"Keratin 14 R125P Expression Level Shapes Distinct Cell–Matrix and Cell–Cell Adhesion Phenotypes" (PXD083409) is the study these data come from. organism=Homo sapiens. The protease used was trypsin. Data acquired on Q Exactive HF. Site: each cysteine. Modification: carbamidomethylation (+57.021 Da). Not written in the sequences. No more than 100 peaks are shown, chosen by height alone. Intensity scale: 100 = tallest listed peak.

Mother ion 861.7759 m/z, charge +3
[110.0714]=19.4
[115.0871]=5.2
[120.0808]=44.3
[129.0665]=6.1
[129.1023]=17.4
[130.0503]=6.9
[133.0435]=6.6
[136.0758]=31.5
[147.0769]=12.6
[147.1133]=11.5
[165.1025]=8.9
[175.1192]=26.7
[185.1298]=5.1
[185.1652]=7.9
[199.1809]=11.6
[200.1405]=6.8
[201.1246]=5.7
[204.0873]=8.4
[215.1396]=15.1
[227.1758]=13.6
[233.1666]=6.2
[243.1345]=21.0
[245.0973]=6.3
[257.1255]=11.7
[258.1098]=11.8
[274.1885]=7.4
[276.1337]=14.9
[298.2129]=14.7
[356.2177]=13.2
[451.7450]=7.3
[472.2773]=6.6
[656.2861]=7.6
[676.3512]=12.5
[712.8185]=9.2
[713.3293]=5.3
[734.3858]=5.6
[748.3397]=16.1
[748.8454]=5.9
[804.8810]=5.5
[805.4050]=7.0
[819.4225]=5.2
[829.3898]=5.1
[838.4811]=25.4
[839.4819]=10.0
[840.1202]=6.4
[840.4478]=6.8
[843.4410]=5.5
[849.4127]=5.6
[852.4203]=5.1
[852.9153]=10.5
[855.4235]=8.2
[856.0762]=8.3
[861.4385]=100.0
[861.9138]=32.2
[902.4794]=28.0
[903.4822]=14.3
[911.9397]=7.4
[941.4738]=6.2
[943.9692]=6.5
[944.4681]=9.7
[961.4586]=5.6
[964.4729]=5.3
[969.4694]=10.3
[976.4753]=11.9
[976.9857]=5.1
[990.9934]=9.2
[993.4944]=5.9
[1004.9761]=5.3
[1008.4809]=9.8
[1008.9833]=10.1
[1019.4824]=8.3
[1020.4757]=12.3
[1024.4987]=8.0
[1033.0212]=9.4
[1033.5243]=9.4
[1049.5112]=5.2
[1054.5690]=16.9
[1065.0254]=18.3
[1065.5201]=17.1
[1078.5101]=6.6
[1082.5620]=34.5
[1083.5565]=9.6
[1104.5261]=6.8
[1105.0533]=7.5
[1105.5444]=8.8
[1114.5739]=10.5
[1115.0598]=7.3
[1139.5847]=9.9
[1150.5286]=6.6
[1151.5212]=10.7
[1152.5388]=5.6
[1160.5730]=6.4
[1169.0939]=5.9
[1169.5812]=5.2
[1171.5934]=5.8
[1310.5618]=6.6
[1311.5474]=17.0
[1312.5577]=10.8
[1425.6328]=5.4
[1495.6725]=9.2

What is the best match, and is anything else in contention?
ELLVIEFSSRPGQHELM[Oxidation]EPEVK [confident]

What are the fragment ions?
110.0714 Imm-H, 120.0808 Imm-F, 129.1023 y1-H2O, 147.1133 y1, 215.1396 a2, 243.1345 b2, 356.2177 b3, 472.2773 y4, 840.4478 parent-CH4SO^3, 843.4410 y7-H2O, 943.9692 y16^2, 944.4681 y16^2 iso1, 976.4753 y17-CH4SO^2, 976.9857 y17-CH4SO^2 iso1, 1008.4809 y17^2, 1008.9833 y17^2 iso1, 1033.0212 y18-CH4SO^2, 1033.5243 y18-CH4SO^2 iso1, 1065.0254 y18^2, 1065.5201 y18^2 iso1, 1105.0533 b19^2, 1160.5730 b20-H2O^2, 1169.5812 b20^2

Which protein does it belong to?
Carboxypeptidase Z (CPZ, Q66K79), residues 221 to 242.

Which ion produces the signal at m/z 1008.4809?
The annotation at m/z 1008.4809 is y17^2, which stands for the last 17 residues (EFSSRPGQHELMEPEVK), charge 2+.

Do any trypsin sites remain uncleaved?
Zero.